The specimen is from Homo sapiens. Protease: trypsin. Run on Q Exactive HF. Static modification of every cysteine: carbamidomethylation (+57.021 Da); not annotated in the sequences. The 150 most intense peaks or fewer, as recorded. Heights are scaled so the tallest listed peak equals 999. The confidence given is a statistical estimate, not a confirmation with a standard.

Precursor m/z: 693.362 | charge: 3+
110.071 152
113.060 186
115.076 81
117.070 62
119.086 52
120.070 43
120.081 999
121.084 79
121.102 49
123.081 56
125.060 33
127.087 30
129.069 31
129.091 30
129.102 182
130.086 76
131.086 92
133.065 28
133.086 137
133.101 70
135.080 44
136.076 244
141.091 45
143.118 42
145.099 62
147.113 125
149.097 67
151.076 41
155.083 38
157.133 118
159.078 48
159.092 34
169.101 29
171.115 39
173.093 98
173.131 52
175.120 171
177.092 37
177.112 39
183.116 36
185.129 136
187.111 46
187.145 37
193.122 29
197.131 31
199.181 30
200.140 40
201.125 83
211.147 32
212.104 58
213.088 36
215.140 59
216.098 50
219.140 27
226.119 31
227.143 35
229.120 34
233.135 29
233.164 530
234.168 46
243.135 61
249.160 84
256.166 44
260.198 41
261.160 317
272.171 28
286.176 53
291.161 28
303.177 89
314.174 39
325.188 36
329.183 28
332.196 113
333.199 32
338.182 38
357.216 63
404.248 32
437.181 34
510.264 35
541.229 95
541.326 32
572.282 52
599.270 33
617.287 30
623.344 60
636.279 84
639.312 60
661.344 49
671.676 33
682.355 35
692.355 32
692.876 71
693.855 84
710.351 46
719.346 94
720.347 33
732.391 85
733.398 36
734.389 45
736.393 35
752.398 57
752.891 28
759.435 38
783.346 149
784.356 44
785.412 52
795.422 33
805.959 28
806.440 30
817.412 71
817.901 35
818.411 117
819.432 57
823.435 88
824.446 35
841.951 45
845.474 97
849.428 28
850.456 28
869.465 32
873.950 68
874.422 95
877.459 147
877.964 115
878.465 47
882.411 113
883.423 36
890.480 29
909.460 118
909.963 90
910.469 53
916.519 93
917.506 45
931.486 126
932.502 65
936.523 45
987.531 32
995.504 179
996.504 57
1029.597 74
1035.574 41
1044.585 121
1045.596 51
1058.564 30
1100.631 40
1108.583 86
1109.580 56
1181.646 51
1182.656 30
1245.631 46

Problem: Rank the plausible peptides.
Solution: FLALEASTHLLVFGM(ox)EQR
Confidence: almost certain, 99%

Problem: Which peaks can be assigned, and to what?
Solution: imm F = 120.081; a2 = 233.164; b2 = 261.160; y8 = 995.504; y1 = 175.120; imm H = 110.071; y6 = 783.346; y9-CH4SO = 1044.585; y16^2+ = 909.460; y7-CH4SO = 818.411; y7 = 882.411; b3 = 332.196; y6-CH4SO = 719.346; y16^2+ isotope = 909.963; y2 = 303.177; y9 = 1108.583; b7 = 732.391; y5 = 636.279; imm F isotope = 121.084; y14^2+ = 817.412; y15^2+ = 873.950; y8 isotope = 996.504; y9 isotope = 1109.580; y16^2+ 2nd isotope = 910.469; y5-CH4SO = 572.282; y10-CH4SO = 1181.646; y9-CH4SO isotope = 1045.596; a2 isotope = 234.168; y10 = 1245.631; y15-CH4SO^2+ = 841.951; b7 isotope = 733.398; y6-CH4SO isotope = 720.347; b3 isotope = 333.199; y10-CH4SO isotope = 1182.656

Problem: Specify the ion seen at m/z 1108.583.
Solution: The ion y9 accounts for m/z 1108.583: the last 9 residues (LLVFGMEQR), charge 1+.

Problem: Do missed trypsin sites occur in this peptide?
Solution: Missed sites: 0.

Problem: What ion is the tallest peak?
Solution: The identity of the m/z 120.081 peak is imm F: the immonium ion of phenylalanine.